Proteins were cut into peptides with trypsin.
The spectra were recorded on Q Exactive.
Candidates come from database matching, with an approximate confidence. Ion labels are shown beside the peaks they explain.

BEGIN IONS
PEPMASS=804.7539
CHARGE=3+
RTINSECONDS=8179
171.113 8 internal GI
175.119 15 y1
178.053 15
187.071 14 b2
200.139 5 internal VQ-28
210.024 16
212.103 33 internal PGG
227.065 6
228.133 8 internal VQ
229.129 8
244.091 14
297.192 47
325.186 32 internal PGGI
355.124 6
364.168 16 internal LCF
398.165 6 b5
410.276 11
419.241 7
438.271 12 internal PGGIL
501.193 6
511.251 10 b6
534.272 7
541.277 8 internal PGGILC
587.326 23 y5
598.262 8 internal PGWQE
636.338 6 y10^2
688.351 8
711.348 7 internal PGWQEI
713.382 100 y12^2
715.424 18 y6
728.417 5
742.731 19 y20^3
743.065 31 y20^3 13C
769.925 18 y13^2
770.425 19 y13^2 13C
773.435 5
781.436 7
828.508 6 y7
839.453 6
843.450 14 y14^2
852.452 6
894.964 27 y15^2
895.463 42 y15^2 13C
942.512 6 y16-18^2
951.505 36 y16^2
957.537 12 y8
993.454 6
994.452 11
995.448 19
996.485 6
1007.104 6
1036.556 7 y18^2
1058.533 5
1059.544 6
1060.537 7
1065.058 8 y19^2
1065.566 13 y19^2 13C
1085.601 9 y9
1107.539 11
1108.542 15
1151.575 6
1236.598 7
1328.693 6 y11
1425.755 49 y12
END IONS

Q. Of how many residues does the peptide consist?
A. The peptide is 22 residues long.

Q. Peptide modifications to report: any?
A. No reportable modification.

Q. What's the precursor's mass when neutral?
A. Applying (m/z − 1.00728) × 3 yields 2411.240 Da.

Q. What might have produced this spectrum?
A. GEPGGILCFLPGWQEIKGVQQR
How sure: almost certain, 99%